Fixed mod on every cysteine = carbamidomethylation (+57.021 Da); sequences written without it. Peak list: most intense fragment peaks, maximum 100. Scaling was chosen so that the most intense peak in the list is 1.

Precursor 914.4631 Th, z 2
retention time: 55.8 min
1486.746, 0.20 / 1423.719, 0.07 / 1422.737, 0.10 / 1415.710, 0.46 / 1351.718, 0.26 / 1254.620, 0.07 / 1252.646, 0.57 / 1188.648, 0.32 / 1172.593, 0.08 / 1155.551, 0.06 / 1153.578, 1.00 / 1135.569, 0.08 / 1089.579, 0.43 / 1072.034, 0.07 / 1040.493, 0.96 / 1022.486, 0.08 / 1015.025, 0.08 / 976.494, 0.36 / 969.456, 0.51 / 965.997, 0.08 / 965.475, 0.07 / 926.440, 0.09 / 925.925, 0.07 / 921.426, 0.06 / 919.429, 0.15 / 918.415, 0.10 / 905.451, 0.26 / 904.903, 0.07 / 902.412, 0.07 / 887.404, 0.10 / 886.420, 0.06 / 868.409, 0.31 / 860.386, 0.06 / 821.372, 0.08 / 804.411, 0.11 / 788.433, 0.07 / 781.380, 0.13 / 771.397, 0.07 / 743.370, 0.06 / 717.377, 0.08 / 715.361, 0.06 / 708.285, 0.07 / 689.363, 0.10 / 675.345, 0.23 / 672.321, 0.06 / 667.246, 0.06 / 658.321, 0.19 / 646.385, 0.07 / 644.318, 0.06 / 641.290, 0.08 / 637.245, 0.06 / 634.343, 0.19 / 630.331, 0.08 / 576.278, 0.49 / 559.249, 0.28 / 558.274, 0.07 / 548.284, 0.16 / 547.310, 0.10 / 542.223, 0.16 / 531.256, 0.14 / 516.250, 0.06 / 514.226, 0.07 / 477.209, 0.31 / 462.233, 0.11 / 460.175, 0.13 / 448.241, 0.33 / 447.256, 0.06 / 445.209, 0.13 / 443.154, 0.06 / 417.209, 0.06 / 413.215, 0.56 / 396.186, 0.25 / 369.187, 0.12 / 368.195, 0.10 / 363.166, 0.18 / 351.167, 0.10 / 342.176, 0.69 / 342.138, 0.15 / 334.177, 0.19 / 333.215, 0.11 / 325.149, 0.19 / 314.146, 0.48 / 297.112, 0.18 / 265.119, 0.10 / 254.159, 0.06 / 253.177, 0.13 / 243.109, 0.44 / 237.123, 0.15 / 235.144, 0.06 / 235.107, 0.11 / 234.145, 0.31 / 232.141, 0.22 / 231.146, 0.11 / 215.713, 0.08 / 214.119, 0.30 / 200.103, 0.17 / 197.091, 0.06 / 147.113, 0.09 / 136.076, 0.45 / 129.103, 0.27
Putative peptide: VNQAYVIATSM[Oxidation]SVDVSK, near certain
Modified residues: oxidation on M11
Calculated monoisotopic mass: 1826.9084 Da
Mass error: +1.8 ppm
Share of listed intensity explained: 74%
Backbone bonds with an ion: 15 of 16
Protein match: 60S ribosomal protein L6 (Esi_0055_0025, D7G468)
Taxon: Ectocarpus siliculosus
Measured neutral mass: 1826.912 Da
Peak labels:
- 129.103: y1-H2O+
- 136.076: Y immonium
- 147.113: y1+
- 197.091: b2-NH3+
- 200.103: internal-QA
- 214.119: b2+
- 234.145: y2+
- 235.107: internal-AY
- 243.109: internal-NQ
- 314.146: internal-NQA
- 325.149: b3-NH3+
- 333.215: y3+
- 334.177: internal-AYV
- 342.176: b3+
- 363.166: internal-QAY
- 396.186: b4-NH3+
- 413.215: b4+
- 448.241: y4+
- 462.233: internal-QAYV
- 477.209: internal-NQAY
- 547.310: y5+
- 548.284: a5+
- 559.249: b5-NH3+
- 576.278: b5+
- 634.343: y6+
- 658.321: b6-NH3+
- 675.345: b6+
- 717.377: y7-CH4SO+
- 771.397: b7-NH3+
- 781.380: y7+
- 788.433: b7+
- 804.411: y8-CH4SO+
- 868.409: y8+
- 905.451: p-H2O++
- 969.456: y9+
- 976.494: y10-CH4SO+
- 1022.486: y10-H2O+
- 1040.493: y10+
- 1089.579: y11-CH4SO+
- 1135.569: y11-H2O+
- 1153.578: y11+
- 1188.648: y12-CH4SO+
- 1252.646: y12+
- 1351.718: y13-CH4SO+
- 1415.710: y13+
- 1486.746: y14+

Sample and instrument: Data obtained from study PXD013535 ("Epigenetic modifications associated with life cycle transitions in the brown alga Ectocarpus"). Sample source (organism): Ectocarpus siliculosus. Sample conditions: strain: Ec32; material: histones from isolated nuclei; extract: acid-extracted histones, SDS-PAGE gel band, protease digest. Peptides were generated by digestion with trypsin. MS/MS on Q Exactive HF-X, fragmentation by HCD.